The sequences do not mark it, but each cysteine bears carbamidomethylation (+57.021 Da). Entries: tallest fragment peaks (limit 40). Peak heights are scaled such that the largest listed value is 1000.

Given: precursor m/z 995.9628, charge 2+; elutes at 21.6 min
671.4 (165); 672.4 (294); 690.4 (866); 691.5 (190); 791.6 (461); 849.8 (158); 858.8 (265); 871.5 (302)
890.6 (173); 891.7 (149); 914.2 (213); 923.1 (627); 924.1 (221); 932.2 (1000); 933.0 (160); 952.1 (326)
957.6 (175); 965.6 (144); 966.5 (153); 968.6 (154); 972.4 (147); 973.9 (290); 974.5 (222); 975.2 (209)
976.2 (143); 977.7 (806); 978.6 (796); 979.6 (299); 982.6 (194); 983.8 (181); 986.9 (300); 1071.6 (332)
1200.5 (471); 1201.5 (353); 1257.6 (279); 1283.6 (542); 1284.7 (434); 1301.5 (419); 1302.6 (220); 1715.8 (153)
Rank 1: KREQEAEEAETPSTEEK
Match confidence: 0.99
Alternatives: none
Mods: none | Formula: C80H131N23O36 | Calculated monoisotopic mass: 1989.9127 Da | Precursor error: -0.8 ppm | Bonds covered: 7 of 16 | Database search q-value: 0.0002 | From protein: m7GpppX diphosphatase (Dcps, Q9DAR7) | Position in protein: 11-27 | Observed mass: 1989.911 Da
Labelled peaks: 932.2 (y16++), 690.4 (y6+), 923.1 (b16++ or y16-H2O++), 1283.6 (b11-H2O+), 1200.5 (b10+), 791.6 (y7+), 1284.7 (b11-H2O+ iso1), 1301.5 (b11+), 1201.5 (b10+ iso1), 1071.6 (b9+), 871.5 (b7+), 986.9 (precursor-H2O++), 672.4 (y6-H2O+), 974.5 (y9-NH3+), 1302.6 (b11+ iso1), 982.6 (b8-H2O+), 691.5 (y6+ iso1), 671.4 (b5+), 1715.8 (b15+)

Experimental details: In terms of species, the sample is from Mus musculus. Conditions of this sample: run type: fraction series; material: brain; extract: whole proteome, in-gel tryptic digest; fraction: 9. Peptides were generated by digestion with trypsin. Which instrument and fragmentation? LTQ Orbitrap and CID. Fragment masses are of low resolution, good to about 0.5 m/z.